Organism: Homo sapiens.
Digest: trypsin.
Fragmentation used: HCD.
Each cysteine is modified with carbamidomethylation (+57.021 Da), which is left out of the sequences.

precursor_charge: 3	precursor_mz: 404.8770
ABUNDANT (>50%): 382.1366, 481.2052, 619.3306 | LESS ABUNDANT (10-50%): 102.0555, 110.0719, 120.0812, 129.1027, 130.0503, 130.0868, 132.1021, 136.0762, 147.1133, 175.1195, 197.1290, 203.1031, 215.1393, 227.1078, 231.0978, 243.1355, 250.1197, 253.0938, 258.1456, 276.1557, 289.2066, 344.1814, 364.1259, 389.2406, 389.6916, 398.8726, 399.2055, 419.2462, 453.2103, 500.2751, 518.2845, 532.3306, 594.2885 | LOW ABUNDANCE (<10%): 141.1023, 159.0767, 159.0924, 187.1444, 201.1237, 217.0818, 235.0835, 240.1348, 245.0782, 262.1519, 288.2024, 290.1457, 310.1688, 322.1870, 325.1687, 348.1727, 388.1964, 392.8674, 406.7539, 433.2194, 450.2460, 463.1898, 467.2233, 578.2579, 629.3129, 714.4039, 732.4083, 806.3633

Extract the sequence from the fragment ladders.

The uncharged mass of the precursor at m/z 404.8770 (3+) is 1211.609 Da.

y ions, from the C-terminus, starting at water plus a proton (19.018):
y1 147.1133: +128.0955 = K
y2 276.1557: +129.0424 = E
y3 389.2406: +113.0849 = L/I
y4 518.2845: +129.0439 = E
y5 619.3306: +101.0461 = T
y6 732.4083: +113.0777 = L/I
Going from the last y ion to the whole peptide (MH+): 480.21 = a gap of unknown composition

b-ion series, N-terminus onward, starting at 1.007 (a proton):
b2 253.0938: +252.0865 = tentatively D + H, order unknown
b3 382.1366: +129.0428 = E
b4 481.2052: +99.0686 = V
b5 594.2885: +113.0833 = L/I

Putting the steps together: [252.0865 Da]EVLTELEK. This is not a full sequence. Any L could be I.

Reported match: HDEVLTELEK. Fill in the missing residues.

252.0865: HD, 252.086 by calculation
The whole peptide comes to 1211.603 Da, against 1211.609 measured.

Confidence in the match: 99%
Assigned peaks: b4 = 481.2052; b3 = 382.1366; y5 = 619.3306; immonium H = 110.0719; b2 = 253.0938; y1 = 147.1133; b3-18 = 364.1259; y1-18 = 129.1027; y3 = 389.2406; internal-TE = 231.0978; y2-18 = 258.1456; a4 = 453.2103; immonium E = 102.0555; y1-17 = 130.0868; y2 = 276.1557; b5 = 594.2885; y4 = 518.2845; p-18^3 isotope = 399.2055; p-18^3 = 398.8726; internal-LT = 215.1393; internal-EL = 243.1355; internal-LT-18 = 197.1290; internal-TE-28 = 203.1031; y4-18 = 500.2751; internal-LTE = 344.1814; internal-LT-28 = 187.1444; y6 = 732.4083; internal-DE-28 = 217.0818; y6-18 = 714.4039; y5^2 = 310.1688; b2-18 = 235.0835; b4-18 = 463.1898; b7-18 = 806.3633; internal-DE = 245.0782; b6^2 = 348.1727